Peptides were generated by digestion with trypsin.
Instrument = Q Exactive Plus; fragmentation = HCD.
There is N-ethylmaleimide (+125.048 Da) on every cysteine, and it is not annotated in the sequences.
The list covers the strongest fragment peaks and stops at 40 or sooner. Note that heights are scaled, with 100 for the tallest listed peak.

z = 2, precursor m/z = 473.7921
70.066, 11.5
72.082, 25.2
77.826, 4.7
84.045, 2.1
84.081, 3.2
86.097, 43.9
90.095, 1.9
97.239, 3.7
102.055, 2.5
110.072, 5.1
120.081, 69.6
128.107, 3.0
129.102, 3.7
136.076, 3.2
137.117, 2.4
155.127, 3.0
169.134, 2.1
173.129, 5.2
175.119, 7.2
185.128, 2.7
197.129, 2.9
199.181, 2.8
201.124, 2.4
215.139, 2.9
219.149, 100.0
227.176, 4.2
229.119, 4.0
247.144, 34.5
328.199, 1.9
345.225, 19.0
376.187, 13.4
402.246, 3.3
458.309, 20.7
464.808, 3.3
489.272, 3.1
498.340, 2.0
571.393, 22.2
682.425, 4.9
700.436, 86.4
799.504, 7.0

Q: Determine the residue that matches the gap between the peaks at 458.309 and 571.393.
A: The spacing comes out at 113.084. That corresponds to leucine or isoleucine (L/I), residue mass 113.084.

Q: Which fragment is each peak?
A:
| m/z | ion |
|---|---|
| 72.082 | imm(V) |
| 84.045 | imm(E-H2O) |
| 86.097 | imm(L/I) |
| 102.055 | imm(E) |
| 120.081 | imm(F) |
| 175.119 | y1+ |
| 199.181 | internal IL-CO |
| 201.124 | internal VE-CO |
| 219.149 | a2+ |
| 227.176 | internal IL |
| 229.119 | internal VE |
| 247.144 | b2+ |
| 328.199 | y3-NH3+ |
| 345.225 | y3+ |
| 376.187 | b3+ |
| 458.309 | y4+ |
| 489.272 | b4+ |
| 571.393 | y5+ |
| 682.425 | y6-H2O+ |
| 700.436 | y6+ |
| 799.504 | y7+ |

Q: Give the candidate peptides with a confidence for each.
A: FVEILGLR
Estimated confidence: very high

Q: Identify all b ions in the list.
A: b2, b3 and b4.